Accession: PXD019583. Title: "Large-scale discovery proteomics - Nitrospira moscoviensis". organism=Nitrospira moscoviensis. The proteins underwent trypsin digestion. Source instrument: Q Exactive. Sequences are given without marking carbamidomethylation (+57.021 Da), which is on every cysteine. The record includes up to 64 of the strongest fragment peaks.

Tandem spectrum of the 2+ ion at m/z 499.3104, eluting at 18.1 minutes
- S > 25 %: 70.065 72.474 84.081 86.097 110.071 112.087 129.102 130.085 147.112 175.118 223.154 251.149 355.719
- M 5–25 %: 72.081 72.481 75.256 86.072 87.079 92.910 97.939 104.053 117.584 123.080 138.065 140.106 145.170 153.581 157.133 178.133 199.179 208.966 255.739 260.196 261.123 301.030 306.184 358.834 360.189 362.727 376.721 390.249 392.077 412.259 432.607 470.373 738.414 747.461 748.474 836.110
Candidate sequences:
1) HIKPYVLK	85%
Elemental formula: C49H80N12O10
Monoisotopic mass: 996.6120 Da
Error: -5.8 ppm
Protein: 2,3-bisphosphoglycerate-dependent phosphoglycerate mutase (gpmA, A0A0K2G771)
Residues: 139-146
Species: Nitrospira moscoviensis
Neutral mass: 996.606 Da
Interpreted peaks: 70.07 [imm P]; 72.08 [imm V]; 84.08 [imm K-NH3]; 86.10 [imm L/I]; 110.07 [imm H]; 129.10 [y1-H2O]; 130.09 [y1-NH3]; 147.11 [y1]; 223.15 [a2]; 251.15 [b2]; 260.20 [y2]; 261.12 [int(PY)]; 360.19 [int(PYV)]; 747.46 [y6]